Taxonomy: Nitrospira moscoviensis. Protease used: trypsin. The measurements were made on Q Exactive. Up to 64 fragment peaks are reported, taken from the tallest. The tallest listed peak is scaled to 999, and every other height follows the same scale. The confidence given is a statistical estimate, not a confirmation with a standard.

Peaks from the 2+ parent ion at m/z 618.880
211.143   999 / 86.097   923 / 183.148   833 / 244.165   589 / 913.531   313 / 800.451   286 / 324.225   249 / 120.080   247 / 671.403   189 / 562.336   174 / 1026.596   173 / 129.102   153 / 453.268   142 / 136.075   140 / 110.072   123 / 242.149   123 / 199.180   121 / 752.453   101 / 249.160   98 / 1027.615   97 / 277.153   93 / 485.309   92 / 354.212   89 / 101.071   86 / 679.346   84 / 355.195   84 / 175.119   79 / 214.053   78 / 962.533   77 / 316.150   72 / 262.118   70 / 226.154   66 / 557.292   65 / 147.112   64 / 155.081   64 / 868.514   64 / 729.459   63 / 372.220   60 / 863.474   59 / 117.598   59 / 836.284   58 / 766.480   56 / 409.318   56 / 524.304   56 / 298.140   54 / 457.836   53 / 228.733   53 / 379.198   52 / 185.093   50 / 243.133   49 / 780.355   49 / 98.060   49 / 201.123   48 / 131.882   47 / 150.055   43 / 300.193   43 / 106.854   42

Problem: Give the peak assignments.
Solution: 147.112 -> y1 | 244.165 -> y2 | 372.220 -> y3 | 485.309 -> y4 | 671.403 -> y6 | 800.451 -> y7 | 913.531 -> y8 | 562.336 -> y10++ | 211.143 -> b2 | 324.225 -> b3 | 752.453 -> b7 | 129.102 -> y1-H2O | 226.154 -> y2-H2O | 354.212 -> y3-H2O | 355.195 -> y3-NH3 | 183.148 -> a2 | 242.149 -> int(LQ) | 243.133 -> int(IE) | 298.140 -> int(ESV-H2O) | 300.193 -> int(SVL) | 316.150 -> int(ESV) | 453.268 -> int(PLIE) | 86.097 -> imm. L/I | 101.071 -> imm. Q

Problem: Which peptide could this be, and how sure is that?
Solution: IPLIESVLQPK
Match probability: 0.99

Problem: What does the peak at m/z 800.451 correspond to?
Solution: m/z 800.451 is due to y7, that is, the last 7 residues (ESVLQPK), charge 1+.

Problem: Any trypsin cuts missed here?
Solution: There are none.